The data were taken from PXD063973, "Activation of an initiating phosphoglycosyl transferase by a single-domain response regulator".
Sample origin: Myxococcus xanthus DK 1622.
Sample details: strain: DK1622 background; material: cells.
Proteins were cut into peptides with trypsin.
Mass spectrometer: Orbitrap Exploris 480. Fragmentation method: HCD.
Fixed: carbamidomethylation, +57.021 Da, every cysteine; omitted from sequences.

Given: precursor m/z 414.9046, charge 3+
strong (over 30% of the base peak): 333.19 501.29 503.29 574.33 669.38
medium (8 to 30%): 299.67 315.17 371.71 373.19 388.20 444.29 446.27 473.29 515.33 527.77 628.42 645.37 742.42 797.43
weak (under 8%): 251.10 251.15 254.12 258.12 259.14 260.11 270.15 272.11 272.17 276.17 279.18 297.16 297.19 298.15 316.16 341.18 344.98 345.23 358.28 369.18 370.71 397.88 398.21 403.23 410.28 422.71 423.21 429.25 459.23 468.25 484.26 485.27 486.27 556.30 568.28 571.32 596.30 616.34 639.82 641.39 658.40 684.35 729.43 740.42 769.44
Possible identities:
  KCVIPAAGLGTR	99%
PTMs: only the fixed ones | Molecular formula: C53H95N17O15S | Calculated monoisotopic mass: 1241.6914 Da | Explained intensity: 74% | Bonds covered: 8 of 11 | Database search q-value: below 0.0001 | Source protein: UTP--glucose-1-phosphate uridylyltransferase (galU, Q1DCE1) | Position in protein: 14-25 | Residues whose order the peaks leave open: K1-V3, T11-R12
Peak labels:
* 251.15 = b4^2
* 259.14 = y2-NH3
* 260.11 = int CV
* 272.11 = b2-NH3
* 276.17 = y2
* 297.16 = int PAAG
* 299.67 = b5^2
* 316.16 = y3-NH3
* 333.19 = y3
* 370.71 = b7^2
* 371.71 = y8^2
* 373.19 = int CVI
* 388.20 = b3
* 429.25 = y4-NH3
* 446.27 = y4
* 473.29 = a4
* 484.26 = b4-NH3
* 486.27 = y5-NH3
* 501.29 = b4
* 503.29 = y5
* 574.33 = y6
* 645.37 = y7
* 669.38 = b6
* 740.42 = b7
* 742.42 = y8
* 769.44 = a8
* 797.43 = b8